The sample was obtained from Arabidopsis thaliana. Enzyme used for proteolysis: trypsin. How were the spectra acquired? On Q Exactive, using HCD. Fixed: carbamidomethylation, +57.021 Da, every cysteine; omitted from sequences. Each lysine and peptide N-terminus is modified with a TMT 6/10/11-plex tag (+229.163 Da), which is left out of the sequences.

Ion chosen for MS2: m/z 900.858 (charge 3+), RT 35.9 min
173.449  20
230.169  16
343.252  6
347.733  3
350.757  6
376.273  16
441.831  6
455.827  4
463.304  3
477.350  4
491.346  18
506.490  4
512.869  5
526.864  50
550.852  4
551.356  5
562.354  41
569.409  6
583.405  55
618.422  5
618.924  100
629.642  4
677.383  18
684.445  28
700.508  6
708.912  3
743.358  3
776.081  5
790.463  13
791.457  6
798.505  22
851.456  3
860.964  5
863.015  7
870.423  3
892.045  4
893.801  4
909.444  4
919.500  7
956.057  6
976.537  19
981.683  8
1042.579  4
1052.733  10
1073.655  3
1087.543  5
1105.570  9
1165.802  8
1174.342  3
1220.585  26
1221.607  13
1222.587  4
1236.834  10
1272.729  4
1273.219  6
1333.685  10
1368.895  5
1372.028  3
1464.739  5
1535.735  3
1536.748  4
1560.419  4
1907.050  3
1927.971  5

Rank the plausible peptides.
1. IKPLAALAMIDEGELDWK (0.99)

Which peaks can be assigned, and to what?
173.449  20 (none)
230.169  16 (whole tag)
343.252  6 (b1)
347.733  3 (none)
350.757  6 (b2++)
376.273  16 (y1)
441.831  6 (none)
455.827  4 (b4++)
463.304  3 (none)
477.350  4 (none)
491.346  18 (b5++)
506.490  4 (none)
512.869  5 (none)
526.864  50 (b6++)
550.852  4 (none)
551.356  5 (none)
562.354  41 (y2)
569.409  6 (none)
583.405  55 (b7++)
618.422  5 (none)
618.924  100 (b8++)
629.642  4 (none)
677.383  18 (y3)
684.445  28 (b9++)
700.508  6 (b2)
708.912  3 (none)
743.358  3 (none)
776.081  5 (none)
790.463  13 (y4)
791.457  6 (none)
798.505  22 (b11++)
851.456  3 (y13-H2O++)
860.964  5 (none)
863.015  7 (b12++)
870.423  3 (none)
892.045  4 (none)
893.801  4 (none)
909.444  4 (none)
919.500  7 (y5)
956.057  6 (b14++)
976.537  19 (y6)
981.683  8 (b5)
1042.579  4 (none)
1052.733  10 (b6)
1073.655  3 (none)
1087.543  5 (y7-H2O)
1105.570  9 (y7)
1165.802  8 (b7)
1174.342  3 (none)
1220.585  26 (y8)
1221.607  13 (none)
1222.587  4 (none)
1236.834  10 (b8)
1272.729  4 (none)
1273.219  6 (none)
1333.685  10 (y9)
1368.895  5 (none)
1372.028  3 (none)
1464.739  5 (y10)
1535.735  3 (y11)
1536.748  4 (y11 isotope)
1560.419  4 (none)
1907.050  3 (none)
1927.971  5 (none)

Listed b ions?
b1, b2, b4, b5, b6, b7, b8, b9, b11, b12 and b14.

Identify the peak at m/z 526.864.
m/z 526.864 is identified as b6++, representing the first 6 residues (IKPLAA), charge 2+.

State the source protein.
Soluble inorganic pyrophosphatase 6, chloroplastic (PPA6, Q9LXC9), residues 195 to 212; number of other genes with the same peptide: 1.

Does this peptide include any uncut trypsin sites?
No.